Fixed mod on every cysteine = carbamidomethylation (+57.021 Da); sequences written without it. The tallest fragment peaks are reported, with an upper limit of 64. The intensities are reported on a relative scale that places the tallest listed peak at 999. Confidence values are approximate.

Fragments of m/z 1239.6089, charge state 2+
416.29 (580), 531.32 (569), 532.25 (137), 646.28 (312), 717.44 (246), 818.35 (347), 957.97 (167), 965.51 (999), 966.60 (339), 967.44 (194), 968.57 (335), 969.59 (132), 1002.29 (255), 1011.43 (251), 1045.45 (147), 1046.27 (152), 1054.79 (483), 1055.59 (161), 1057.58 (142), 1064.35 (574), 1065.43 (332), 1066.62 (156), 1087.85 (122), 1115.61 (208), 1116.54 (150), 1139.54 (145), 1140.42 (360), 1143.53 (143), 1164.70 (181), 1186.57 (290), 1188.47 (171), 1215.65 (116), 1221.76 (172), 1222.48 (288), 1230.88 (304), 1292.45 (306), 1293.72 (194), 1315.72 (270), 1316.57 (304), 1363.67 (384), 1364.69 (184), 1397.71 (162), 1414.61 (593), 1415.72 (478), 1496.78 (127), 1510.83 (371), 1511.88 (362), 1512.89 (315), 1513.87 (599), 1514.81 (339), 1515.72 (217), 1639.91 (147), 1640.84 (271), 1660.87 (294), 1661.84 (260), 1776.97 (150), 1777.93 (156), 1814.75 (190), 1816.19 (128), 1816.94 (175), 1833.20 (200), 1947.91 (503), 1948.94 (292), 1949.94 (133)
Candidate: SLGISPFHEFAEVVFTAN(+0.98)DSGPR
Chance of being right: 90%
Mods: deamidation on N18 | Monoisotopic mass: 2477.1863 Da | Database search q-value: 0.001 | Organism: Bos taurus | Measured neutral mass: 2477.203 Da | Residues whose order the peaks leave open: S1-L2, G3-I4, P6-F7, S20-R23
Peak identities: 416.29 y4, 531.32 y5, 532.25 y5 iso1, 646.28 y6, 717.44 y7, 818.35 y8, 965.51 y9, 966.60 y9 iso1, 968.57 b9, 969.59 b9 iso1, 1011.43 y18++, 1054.79 y19++, 1064.35 y10, 1065.43 y10 iso1, 1115.61 b10, 1116.54 b10 iso1, 1139.54 y21++, 1186.57 b11, 1230.88 prec-H2O++, 1292.45 y12, 1315.72 b12, 1363.67 y13, 1364.69 y13 iso1, 1414.61 b13, 1415.72 b13 iso1, 1510.83 y14, 1511.88 y14 iso1, 1513.87 b14, 1514.81 b14 iso1, 1639.91 y15, 1660.87 b15, 1661.84 b15 iso1, 1776.97 y16, 1777.93 y16 iso1, 1833.20 b17, 1947.91 b18, 1948.94 b18 iso1

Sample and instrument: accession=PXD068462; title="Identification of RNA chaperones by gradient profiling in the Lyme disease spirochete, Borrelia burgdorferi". In terms of species, the sample is from Borreliella burgdorferi. Sample details: run type: fraction series; strain: B31-5A4; material: cell lysate; medium: BSK-II medium; extract: glycerol gradient 10-40% fraction; fraction: fraction 2. Proteolysis: trypsin. Which instrument and fragmentation? LTQ Orbitrap Velos and CID. Fragments were measured at unit resolution, so match them within 0.5 m/z.